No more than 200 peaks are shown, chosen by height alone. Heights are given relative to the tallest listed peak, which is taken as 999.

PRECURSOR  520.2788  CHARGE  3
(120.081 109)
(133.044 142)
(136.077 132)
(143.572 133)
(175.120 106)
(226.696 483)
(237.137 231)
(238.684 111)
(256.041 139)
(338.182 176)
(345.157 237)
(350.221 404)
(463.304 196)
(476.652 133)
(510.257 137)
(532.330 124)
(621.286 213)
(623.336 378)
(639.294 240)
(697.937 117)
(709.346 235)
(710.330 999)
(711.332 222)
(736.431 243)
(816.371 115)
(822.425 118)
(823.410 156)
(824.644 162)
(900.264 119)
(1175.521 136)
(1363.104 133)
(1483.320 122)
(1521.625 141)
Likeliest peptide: VHLLC[+57.0215]LLAN[-17.0265]GFYR
Posterior probability: 0.70
Runners-up: none
Measured neutral mass: 1557.815 Da
Labelled peaks: 120.08 Imm-F; 133.04 Imm-C(cam); 136.08 Imm-Y; 175.12 y1; 237.14 b2; 338.18 y2; 350.22 b3; 463.30 b4; 623.34 b5; 639.29 y5; 710.33 y6; 711.33 y6 isotope; 736.43 b6; 823.41 y7

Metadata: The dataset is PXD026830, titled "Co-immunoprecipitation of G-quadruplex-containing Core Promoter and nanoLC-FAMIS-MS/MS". Sample: Homo sapiens. The sample: strain: HEK293T; material: nuclear extract; extract: pull-down with biotinylated G4-containing core promoter DNA; treatment: TMPyP4; dose: 20 µM. The enzyme used for digestion was trypsin. Which instrument and fragmentation? Orbitrap Exploris 480 and HCD.